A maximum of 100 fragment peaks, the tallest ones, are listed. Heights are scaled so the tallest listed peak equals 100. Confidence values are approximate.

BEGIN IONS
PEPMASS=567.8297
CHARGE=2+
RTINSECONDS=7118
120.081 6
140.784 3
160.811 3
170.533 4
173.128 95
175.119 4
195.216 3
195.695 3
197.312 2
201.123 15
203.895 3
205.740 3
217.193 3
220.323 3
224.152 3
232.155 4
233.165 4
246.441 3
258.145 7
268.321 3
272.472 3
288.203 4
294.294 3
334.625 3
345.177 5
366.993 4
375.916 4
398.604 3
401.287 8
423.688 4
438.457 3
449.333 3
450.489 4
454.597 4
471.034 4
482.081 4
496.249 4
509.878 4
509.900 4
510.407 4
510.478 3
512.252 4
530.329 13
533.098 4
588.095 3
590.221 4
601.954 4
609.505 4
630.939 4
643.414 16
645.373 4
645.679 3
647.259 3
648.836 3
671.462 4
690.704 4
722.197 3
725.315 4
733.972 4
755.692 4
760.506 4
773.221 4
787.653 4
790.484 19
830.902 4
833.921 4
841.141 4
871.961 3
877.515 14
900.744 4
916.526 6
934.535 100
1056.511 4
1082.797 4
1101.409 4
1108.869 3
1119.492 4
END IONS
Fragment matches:
- imm(F), 120.08
- a_2, 173.13
- y_1, 175.12
- b_2, 201.12
- b_3, 258.15
- y_2, 288.20
- b_4, 345.18
- y_3, 401.29
- y_4, 530.33
- y_5, 643.41
- y_6, 790.48
- y_7, 877.52
- y_8-H2O, 916.53
- y_8, 934.54
Candidate: SLGSFLELLR
Estimated confidence: confident, 99%
Also possible: none in contention
Formula: C52H87N13O15 | Error: +0.3 ppm | Intensity explained: 58% | Bond coverage: 8 of 9 | Observed mass: 1133.645 Da

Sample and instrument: The sample comes from Chlamydomonas reinhardtii. Sample conditions: material: soluble secretome of mating gametes; extract: SDS-PAGE gel slice, tryptic digest. enzyme=trypsin. Analysis was carried out on Orbitrap Fusion.